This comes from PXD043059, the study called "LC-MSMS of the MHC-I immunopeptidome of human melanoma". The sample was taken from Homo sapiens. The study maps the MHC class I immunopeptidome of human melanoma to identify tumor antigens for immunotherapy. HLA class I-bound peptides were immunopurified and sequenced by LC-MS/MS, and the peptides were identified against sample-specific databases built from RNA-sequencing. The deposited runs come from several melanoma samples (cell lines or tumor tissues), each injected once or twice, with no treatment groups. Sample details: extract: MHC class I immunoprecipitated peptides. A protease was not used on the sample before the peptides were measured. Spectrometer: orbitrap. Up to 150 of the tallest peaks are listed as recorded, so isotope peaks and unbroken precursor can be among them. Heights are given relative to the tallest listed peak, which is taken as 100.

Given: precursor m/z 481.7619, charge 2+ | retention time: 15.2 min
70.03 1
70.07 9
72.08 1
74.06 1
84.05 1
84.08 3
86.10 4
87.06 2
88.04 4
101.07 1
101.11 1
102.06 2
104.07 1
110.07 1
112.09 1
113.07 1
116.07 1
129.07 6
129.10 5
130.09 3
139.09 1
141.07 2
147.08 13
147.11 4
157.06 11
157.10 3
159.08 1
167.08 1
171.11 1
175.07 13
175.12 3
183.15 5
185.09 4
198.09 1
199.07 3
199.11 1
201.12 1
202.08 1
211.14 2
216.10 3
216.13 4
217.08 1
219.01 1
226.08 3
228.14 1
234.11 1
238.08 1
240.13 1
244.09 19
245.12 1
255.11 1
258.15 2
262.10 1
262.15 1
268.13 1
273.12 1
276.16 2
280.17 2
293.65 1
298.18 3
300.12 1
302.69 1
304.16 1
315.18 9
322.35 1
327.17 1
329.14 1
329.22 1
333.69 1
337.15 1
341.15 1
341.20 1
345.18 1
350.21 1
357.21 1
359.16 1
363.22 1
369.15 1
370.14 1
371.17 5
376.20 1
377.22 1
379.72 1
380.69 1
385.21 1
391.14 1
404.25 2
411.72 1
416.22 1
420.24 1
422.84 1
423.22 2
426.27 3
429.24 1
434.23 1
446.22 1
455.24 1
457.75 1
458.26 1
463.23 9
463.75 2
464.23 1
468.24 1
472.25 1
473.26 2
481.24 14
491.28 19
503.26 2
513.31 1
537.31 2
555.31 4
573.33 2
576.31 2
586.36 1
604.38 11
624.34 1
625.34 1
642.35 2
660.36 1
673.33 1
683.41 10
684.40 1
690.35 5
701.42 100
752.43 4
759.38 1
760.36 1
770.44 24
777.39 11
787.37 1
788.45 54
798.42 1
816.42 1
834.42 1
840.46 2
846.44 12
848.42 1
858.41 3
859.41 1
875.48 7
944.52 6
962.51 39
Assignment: SSSPISKEK, 99%
Modifications: none; Formula: C40H71N11O16; Backbone bonds with an ion: 8 of 8; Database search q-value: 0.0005; Order not shown by the fragments: none
Interpreted peaks:
* 70.07 = imm P
* 84.05 = imm E-H2O
* 84.08 = imm K-NH3
* 86.10 = imm L/I
* 101.11 = imm K
* 102.06 = imm E
* 129.10 = y1-H2O
* 130.09 = y1-NH3
* 147.08 = a2
* 147.11 = y1
* 157.06 = b2-H2O
* 157.10 = internal-SP-CO
* 167.08 = internal-SP-H2O
* 175.07 = b2
* 183.15 = internal-PI-CO
* 185.09 = internal-SP
* 201.12 = internal-IS
* 211.14 = internal-PI
* 216.13 = internal-SK
* 234.11 = a3
* 244.09 = b3-H2O
* 258.15 = y2-H2O
* 262.10 = b3
* 276.16 = y2
* 280.17 = internal-SPI-H2O
* 298.18 = internal-SPI
* 302.69 = y5 2+
* 327.17 = internal-SKE-H2O
* 329.22 = internal-ISK
* 341.15 = b4-H2O
* 345.18 = internal-SKE
* 385.21 = internal-SSPI
* 404.25 = y3
* 426.27 = internal-PISK
* 429.24 = y8-H2O 2+
* 458.26 = internal-ISKE
* 472.25 = b5
* 491.28 = y4
* 555.31 = internal-PISKE
* 683.41 = y6-H2O
* 701.42 = y6
* 770.44 = y7-H2O
* 788.45 = y7
* 816.42 = b8
* 875.48 = y8
* 962.51 = parent
Likely also present: NASNISNSR, charge 2, m/z 481.74; its peaks: y1 175.12, y2 262.15, b3 273.12, y3 376.20, y4 463.23, y5 576.31, y6 690.35, y7 777.39